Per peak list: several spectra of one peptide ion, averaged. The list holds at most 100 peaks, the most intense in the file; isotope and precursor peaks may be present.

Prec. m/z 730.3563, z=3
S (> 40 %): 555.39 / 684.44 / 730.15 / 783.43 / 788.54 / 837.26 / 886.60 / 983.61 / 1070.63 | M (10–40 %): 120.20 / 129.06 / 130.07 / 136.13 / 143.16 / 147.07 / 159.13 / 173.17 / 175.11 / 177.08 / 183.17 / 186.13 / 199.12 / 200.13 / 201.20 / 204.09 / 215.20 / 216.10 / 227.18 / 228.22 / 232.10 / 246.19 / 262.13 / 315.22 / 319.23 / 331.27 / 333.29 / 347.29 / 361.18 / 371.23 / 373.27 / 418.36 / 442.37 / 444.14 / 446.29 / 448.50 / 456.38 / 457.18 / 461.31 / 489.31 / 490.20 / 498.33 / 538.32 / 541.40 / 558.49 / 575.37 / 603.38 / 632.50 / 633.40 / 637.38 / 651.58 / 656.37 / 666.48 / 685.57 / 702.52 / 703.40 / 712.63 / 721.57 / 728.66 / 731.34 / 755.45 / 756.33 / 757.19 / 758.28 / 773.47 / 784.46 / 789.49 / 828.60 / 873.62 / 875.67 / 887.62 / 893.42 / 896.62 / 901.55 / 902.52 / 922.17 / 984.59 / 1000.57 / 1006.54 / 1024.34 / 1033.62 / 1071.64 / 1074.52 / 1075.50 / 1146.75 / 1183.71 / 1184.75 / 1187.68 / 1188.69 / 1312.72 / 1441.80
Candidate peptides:
  AAGFGIC[+57.0215]AEELSSIVEGHDVK [0.99]
Theoretical neutral mass: 2188.0470 Da
Intensity explained: 42%
Cleavages seen: 19 of 20
Residues the ladder does not order: none
Assignments: y1 = 147.07, y2 = 246.19, y3 = 361.18, y4 = 498.33, y5 = 555.39, y6 = 684.44, y7 = 783.43, y8 = 896.62, y9 = 983.61, y10 = 1070.63, y11 = 1183.71, y12 = 1312.72, y13 = 1441.80, y13^2 = 721.57, y14^2 = 757.19, y15^2 = 837.26, y16^2 = 893.42, y17^2 = 922.17, y19^2 = 1024.34, b2 = 143.16, b3 = 200.13, b4 = 347.29, b10 = 1006.54, y2-H2O = 228.22, y5-NH3 = 538.32, a4 = 319.23, a6 = 489.31, immonium F = 120.20, y6 13C = 685.57, y7 13C = 784.46, y9 13C = 984.59, y10 13C = 1071.64, y11 13C = 1184.75

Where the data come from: Sample organism: Zea mays. Fragmentation used: HCD. MS2 resolution: low (0.5 m/z tolerance).